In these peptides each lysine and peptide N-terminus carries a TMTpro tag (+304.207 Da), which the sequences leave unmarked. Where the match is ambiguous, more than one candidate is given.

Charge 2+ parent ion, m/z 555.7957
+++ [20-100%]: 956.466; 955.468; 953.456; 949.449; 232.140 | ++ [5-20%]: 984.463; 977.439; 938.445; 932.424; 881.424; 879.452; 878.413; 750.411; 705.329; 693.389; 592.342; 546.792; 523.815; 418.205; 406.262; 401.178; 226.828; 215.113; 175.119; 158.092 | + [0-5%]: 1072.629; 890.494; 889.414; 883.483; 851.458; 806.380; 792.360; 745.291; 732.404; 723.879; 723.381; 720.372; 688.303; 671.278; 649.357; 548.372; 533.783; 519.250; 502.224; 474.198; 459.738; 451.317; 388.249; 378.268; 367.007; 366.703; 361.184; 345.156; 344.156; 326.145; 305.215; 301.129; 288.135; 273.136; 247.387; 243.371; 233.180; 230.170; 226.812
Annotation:
232.14: y2
879.45: b5
750.41: b4
406.26: b1
175.12: y1
705.33: y6
693.39: b3
546.79: p-18^2
215.11: y2-17
418.21: y4
158.09: y1-17
401.18: y4-17
592.34: b2
851.46: a5
519.25: y5
688.30: y6-17
305.22: whole tag
502.22: y5-17
474.20: internal-WTGQ(deam)
345.16: internal-WTG
378.27: a1
732.40: b4-18
361.18: y3
344.16: y3-17
Call: TWTGQ(deam)GR [99%]
PTMs: deamidation on Q5; Elemental formula: C42[13C]7H76N12[15N]2O15; Mass error: -1.9 ppm; Matched intensity: 29%; Bonds covered: 6 of 6; Residues whose order the peaks leave open: none

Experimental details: Digested with trypsin. Instrument | Orbitrap Fusion Lumos.